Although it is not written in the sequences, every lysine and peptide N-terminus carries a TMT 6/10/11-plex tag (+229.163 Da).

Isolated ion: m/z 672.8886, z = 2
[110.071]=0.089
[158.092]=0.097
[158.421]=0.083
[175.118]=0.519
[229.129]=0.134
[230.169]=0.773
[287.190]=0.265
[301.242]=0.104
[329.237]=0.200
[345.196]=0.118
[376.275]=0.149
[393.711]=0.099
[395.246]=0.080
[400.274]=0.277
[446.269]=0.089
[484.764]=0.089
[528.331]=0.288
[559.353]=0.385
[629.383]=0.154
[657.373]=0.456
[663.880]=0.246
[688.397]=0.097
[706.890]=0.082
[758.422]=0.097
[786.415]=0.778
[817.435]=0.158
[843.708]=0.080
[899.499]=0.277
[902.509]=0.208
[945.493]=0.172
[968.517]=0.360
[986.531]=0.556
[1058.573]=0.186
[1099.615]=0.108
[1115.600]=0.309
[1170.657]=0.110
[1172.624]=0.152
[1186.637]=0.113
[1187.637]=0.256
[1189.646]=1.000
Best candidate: GLQEELSLAR
Conf.: 99%
Elemental formula: C55[13C]4H102N15[15N]O19
Monoisotopic mass: 1343.7612 Da
Bond coverage: 9 of 9
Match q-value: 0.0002
Observed mass: 1343.763 Da
Order not shown by the fragments: none
Identified fragments: 158.092 y1-17; 175.118 y1; 229.129 y2-17; 230.169 whole tag; 287.190 b1; 400.274 b2; 446.269 y4; 528.331 b3; 559.353 y5; 629.383 a4; 657.373 b4; 663.880 precursor-18^2+; 688.397 y6; 758.422 a5; 786.415 b5; 817.435 y7; 899.499 b6; 945.493 y8; 968.517 b7-18; 986.531 b7; 1058.573 y9; 1099.615 b8; 1170.657 b9

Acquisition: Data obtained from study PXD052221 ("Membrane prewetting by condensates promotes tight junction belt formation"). Origin (species): Canis lupus familiaris. Time-resolved APEX2 proximity proteomics of ZO-1 in MDCK-II cells after a calcium switch, to follow how tight junction composition changes during belt assembly. Samples are compared with the calcium-depleted state (time zero) using TMT10plex labelling. Experimental condition: strain: MDCK-II. Proteins were cut into peptides with trypsin. Which instrument? Orbitrap Fusion Lumos.